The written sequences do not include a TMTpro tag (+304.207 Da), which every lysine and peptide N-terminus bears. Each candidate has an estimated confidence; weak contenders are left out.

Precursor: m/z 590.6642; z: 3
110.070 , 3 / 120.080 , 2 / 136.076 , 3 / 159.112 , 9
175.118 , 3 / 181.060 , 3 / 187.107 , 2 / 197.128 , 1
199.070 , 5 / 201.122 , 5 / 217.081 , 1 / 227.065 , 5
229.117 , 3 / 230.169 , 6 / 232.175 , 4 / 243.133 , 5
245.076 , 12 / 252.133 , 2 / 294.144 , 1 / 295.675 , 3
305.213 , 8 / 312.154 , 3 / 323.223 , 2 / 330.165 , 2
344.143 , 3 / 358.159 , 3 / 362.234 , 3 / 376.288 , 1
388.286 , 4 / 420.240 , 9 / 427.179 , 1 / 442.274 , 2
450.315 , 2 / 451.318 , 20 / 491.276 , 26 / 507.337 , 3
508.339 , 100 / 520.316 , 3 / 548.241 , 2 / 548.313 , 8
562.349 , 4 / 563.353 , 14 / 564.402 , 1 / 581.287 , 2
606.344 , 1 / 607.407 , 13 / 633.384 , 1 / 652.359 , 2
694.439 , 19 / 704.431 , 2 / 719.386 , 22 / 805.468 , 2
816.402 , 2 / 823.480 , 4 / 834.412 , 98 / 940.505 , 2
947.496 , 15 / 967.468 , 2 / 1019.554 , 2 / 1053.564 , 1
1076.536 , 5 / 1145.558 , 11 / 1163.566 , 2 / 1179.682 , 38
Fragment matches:
y1+	451.318
y2+	508.339
y3+	607.407
y4+	694.439
y5+	823.480
b1+	420.240
b2+	491.276
b4+	719.386
b5+	834.412
b6+	947.496
b7+	1076.536
b8+	1163.566
y5-H2O+	805.468
b5-H2O+	816.402
b8-H2O+	1145.558
a3+	562.349
int. SV-CO	159.112
int. SV	187.107
int. ES-H2O	199.070
int. VE-CO	201.122
int. ES	217.081
int. ED-H2O	227.065
int. VE	229.117
int. LE	243.133
int. ED	245.076
int. LES-H2O	312.154
int. LES	330.165
int. VED	344.143
int. EDL	358.159
whole tag	305.213
First choice: DAVEDLESVGK, 99%
Mods: only the fixed ones | Elemental formula: C64[13C]14H130N14[15N]4O27 | Mass error: +0.2 ppm | Source protein: Dermcidin (DCD, P81605) | Residues: 86-96 | Observed mass: 1768.971 Da | Residues the ladder does not order: V3-E4

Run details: Derived from Mus musculus. Sample details: strain: C57BL/6J; genotype: wild type; mixed in run: ages 6, 15, 24 and 30 months. Peptides were produced with trypsin as the protease. Mass spectrometer used: Orbitrap Fusion Lumos.